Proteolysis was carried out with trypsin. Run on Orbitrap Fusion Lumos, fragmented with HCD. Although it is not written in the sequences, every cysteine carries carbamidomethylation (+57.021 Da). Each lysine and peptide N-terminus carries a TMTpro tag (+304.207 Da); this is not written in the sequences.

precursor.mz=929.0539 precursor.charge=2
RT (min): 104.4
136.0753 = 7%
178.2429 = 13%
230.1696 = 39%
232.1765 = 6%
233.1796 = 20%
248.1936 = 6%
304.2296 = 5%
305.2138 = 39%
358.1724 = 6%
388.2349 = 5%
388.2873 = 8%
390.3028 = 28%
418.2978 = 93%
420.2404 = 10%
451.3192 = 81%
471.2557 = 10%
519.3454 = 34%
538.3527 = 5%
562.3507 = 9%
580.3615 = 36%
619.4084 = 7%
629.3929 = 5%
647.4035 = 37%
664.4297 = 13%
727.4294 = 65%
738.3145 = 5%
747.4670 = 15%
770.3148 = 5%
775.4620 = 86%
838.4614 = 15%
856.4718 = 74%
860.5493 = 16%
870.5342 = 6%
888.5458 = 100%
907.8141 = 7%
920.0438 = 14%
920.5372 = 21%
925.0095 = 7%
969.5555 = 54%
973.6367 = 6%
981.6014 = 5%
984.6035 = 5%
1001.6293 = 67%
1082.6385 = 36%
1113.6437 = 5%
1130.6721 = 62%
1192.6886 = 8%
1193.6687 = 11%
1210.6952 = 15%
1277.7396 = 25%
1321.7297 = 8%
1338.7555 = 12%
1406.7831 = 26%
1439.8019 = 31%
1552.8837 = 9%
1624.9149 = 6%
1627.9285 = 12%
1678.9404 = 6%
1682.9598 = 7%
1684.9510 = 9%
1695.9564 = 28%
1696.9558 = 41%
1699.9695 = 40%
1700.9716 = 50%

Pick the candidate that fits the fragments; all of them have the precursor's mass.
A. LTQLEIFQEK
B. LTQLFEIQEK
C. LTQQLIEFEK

LTQQLIEFEK, candidate C.

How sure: near certain, 99%
Ions assigned:
305.2138: tag ion
358.1724: TQQ internal
390.3028: a1+
418.2978: b1+
451.3192: y1+
471.2557: TQQL internal
519.3454: b2+
562.3507: y2-H2O+
580.3615: y2+
619.4084: a3+
629.3929: b3-H2O+
647.4035: b3+
727.4294: y3+
747.4670: a4+
775.4620: b4+
838.4614: y4-H2O+
856.4718: y4+
860.5493: a5+
870.5342: b5-H2O+
888.5458: b5+
920.0438: prec-H2O++
920.5372: prec-NH3++
969.5555: y5+
973.6367: a6+
984.6035: b6-NH3+
1001.6293: b6+
1082.6385: y6+
1113.6437: b7-NH3+
1130.6721: b7+
1192.6886: y7-H2O+
1193.6687: y7-NH3+
1210.6952: y7+
1277.7396: b8+
1321.7297: y8-NH3+
1338.7555: y8+
1406.7831: b9+
1439.8019: y9+